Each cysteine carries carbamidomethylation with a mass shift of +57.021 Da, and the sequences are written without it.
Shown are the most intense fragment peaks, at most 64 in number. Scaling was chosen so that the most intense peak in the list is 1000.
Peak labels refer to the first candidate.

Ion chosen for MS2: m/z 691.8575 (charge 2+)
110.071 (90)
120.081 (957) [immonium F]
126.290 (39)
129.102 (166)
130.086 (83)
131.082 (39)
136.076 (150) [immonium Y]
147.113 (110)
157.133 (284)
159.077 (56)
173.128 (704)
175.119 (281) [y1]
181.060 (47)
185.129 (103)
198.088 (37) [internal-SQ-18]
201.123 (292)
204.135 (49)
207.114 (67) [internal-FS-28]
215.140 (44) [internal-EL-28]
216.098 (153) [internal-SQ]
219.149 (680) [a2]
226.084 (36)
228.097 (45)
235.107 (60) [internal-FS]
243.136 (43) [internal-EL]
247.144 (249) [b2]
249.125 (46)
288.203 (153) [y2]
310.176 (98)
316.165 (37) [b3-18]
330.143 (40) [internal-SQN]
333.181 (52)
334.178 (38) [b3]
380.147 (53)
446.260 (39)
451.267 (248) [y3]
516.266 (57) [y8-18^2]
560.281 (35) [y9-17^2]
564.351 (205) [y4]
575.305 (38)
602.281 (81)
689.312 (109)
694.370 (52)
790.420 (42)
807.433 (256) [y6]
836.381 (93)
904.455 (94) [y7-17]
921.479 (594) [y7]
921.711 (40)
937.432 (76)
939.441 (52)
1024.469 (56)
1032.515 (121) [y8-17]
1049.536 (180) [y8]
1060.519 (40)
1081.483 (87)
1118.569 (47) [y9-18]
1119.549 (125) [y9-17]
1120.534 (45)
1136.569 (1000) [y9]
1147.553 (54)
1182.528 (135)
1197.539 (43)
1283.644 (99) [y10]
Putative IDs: {"VFSQNNELYLR": 0.99}
Modified residues: none
Monoisotopic mass: 1381.6990 Da
Precursor mass error: +1.0 ppm
Matched intensity: 64%
Backbone bonds with an ion: 9 of 10
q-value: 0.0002
Protein match: Cubilin (CUBN, O60494)
Location: 3478-3488
Neutral mass: 1381.700 Da
Specificity: one end was not made by the enzyme
Residues whose order the peaks leave open: N6-E7

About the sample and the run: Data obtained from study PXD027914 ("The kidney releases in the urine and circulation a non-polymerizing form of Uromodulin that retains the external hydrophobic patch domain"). Source organism: Homo sapiens. The sample: material: urine; method: Orbitrap Exploris 480, FAIMS 3 compensation voltages, 180 min gradient. The proteins underwent trypsin digestion. The data were collected using HCD fragmentation.